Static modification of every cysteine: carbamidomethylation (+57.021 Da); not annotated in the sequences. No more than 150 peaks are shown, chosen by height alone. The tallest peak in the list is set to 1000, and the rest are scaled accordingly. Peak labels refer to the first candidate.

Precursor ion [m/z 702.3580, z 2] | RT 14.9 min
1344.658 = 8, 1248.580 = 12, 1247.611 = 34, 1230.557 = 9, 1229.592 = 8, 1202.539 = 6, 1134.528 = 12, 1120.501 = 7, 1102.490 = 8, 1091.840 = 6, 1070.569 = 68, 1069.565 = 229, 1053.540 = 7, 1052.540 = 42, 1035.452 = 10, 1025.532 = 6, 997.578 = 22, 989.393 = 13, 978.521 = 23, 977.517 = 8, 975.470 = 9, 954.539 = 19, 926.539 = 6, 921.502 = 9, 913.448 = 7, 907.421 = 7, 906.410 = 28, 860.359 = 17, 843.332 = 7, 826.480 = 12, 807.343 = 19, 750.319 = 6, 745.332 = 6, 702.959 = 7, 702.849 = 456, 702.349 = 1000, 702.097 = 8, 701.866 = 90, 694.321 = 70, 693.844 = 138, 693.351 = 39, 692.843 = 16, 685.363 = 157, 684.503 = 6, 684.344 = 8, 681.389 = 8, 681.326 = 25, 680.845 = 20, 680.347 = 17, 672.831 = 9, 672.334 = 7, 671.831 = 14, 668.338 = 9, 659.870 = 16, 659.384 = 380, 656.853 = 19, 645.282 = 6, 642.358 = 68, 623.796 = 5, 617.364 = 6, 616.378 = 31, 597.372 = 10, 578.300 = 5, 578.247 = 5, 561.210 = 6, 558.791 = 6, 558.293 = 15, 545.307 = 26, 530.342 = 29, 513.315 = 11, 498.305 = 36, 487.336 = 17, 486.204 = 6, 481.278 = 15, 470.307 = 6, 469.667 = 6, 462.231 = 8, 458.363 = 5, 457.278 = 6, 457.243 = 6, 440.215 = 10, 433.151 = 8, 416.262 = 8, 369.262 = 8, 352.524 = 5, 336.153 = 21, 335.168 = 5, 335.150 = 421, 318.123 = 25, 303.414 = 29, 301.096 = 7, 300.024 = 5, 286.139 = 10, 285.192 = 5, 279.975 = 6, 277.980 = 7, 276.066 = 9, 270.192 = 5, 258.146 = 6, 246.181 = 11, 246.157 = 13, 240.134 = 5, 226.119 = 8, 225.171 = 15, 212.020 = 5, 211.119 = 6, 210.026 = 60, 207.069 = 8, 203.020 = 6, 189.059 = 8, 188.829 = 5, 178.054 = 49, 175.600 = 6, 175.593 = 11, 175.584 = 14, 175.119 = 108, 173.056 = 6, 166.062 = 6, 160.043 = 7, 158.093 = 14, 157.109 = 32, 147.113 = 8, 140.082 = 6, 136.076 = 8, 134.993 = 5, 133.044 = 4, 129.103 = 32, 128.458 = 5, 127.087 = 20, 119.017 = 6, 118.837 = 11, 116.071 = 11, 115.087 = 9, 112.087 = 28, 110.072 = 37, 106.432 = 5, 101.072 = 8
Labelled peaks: y1 +R (175.119), y2 +C (335.150), y6 (750.319), y7 +G (807.343), y8 +V (906.410), y9 +E (1035.452), y10 +V (1134.528), y11 +L (1247.611), b2 +RL (270.192), b3 +V (369.262), b4 +E (498.305), b5 +V (597.372), b8 +GTA (826.480), b9 +Q (954.539), b10 +D (1069.565), b11 +C (1229.592), y1-H2O (157.109), y1-NH3 (158.093), y2-NH3 (318.123), y3-NH3 (433.151), y4-NH3 (561.210), b4-NH3 (481.278), b10-NH3 (1052.540), a4 (470.307), a9 (926.539), precursor-H2O 2+ (693.351), precursor-NH3 2+ (693.844), int(VGT-H2O) (240.134), int(VGT) (258.146), int(DC) (276.066), int(EVG) (286.139), Imm-Q (101.072), Imm-R-NH3 (112.087), Imm-C(cam) (133.044), y2 isotope (336.153), y8 isotope (907.421), b10-NH3 isotope (1053.540), b10 isotope (1070.569)
First choice: RLVEVGTAQDCR
Posterior probability: 99%
Chemical formula: C56H98N20O20S | Mass error: +2.0 ppm | Protein match: dihydroneopterin aldolase (NITINOP_2001, A0A0S4KUJ3) | Location: 60-71 | Organism: Candidatus Nitrospira | Order taken from the database: T7-A8
Another precursor seems to contribute: RQAEMEDELQR (2+), giving y3 (416.262), y4 (545.307), b6 (745.332), b7 (860.359), b9 (1102.490), y9 (1120.501)

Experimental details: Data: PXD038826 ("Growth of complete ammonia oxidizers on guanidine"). The material is from Candidatus Nitrospira inopinata. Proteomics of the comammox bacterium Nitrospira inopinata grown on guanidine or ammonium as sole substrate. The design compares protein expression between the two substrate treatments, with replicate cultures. Peptides were generated by digestion with trypsin. Mass spectrometer Q Exactive HF, fragmentation HCD.